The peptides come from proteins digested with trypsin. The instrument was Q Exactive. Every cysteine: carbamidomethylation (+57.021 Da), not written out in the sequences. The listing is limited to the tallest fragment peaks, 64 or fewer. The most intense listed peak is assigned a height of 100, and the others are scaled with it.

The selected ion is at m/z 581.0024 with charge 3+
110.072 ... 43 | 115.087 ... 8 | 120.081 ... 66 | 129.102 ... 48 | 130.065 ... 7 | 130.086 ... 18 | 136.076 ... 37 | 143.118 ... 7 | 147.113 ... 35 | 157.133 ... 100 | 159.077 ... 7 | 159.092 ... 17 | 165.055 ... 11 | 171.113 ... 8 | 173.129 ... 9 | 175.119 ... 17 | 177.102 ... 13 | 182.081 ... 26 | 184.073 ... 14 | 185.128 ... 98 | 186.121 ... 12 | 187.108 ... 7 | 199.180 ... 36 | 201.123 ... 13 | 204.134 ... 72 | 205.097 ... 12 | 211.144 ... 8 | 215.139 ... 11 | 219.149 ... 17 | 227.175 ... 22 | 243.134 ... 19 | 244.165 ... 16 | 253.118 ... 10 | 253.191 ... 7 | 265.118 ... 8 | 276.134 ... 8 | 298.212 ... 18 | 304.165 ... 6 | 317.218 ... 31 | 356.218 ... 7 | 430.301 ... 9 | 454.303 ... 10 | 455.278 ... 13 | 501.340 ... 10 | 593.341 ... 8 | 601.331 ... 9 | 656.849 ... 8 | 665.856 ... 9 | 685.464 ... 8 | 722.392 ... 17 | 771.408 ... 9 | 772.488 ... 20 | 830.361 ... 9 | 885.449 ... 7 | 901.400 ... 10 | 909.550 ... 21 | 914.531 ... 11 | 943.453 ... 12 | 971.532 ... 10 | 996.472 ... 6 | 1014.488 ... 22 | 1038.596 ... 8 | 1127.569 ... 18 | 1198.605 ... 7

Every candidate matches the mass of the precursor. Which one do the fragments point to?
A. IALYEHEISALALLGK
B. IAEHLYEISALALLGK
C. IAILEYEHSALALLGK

IAILEYEHSALALLGK, option C. Tally of matched b and y ions: 11 for A, 9 for B and 16 for C.

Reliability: 99%
Fragment matches:
157.133  a2
185.128  b2
204.134  y2
129.102  y1-H2O
110.072  Imm-H
136.076  Imm-Y
199.180  internal IL-CO
147.113  y1
317.218  y3
227.175  internal IL
909.550  y9
772.488  y8
243.134  internal LE
130.086  y1-NH3
1127.569  b10
298.212  b3
722.392  y13^2
455.278  y9^2
215.139  internal LE-CO
501.340  y5
430.301  y4
601.331  y11^2
665.856  y12^2
1038.596  y10
171.113  internal LG
656.849  y12-H2O^2
685.464  y7
187.108  y2-NH3
356.218  internal ILE
143.118  internal LG-CO
159.077  internal SA